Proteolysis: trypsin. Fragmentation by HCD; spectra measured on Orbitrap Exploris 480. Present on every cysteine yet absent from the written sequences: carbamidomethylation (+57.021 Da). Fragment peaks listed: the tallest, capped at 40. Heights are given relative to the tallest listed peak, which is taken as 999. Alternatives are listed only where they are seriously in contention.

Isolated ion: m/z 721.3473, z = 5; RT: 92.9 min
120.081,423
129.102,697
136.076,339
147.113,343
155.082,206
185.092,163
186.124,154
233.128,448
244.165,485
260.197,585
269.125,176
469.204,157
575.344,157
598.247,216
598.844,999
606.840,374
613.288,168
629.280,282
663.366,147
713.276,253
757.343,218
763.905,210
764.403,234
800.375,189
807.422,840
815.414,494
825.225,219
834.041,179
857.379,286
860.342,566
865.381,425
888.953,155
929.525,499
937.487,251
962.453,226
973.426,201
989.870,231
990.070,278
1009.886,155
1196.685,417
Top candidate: DPQQEDFLQGRM(ox)PGNPYSSNEPGIGPLMRDIK (90%)
Elemental formula: C154H240N44O52S2; Theoretical neutral mass: 3601.6930 Da; Matched intensity: 65%; Bond coverage: 14 of 31; Measured neutral mass: 3601.700 Da; Order not fixed by the main ion series: D1-Q4, Q9-N15, S19-N20, P22-I24, G25-D30
Fragment matches: y1 (147.113) | y2 (260.197) | y8 (929.525) | y11 (1196.685) | y11^2 (598.844) | y12^2 (663.366) | y14^2 (763.905) | y15^2 (807.422) | y16^2 (888.953) | y17^2 (937.487) | b4 (469.204) | b5 (598.247) | b6 (713.276) | b7 (860.342) | b8 (973.426) | b15^2 (865.381) | y1-H2O (129.102) | a2 (185.092) | int. PG (155.082) | int. PGN (269.125) | Imm-F (120.081) | Imm-Y (136.076) | y14^2 iso1 (764.403)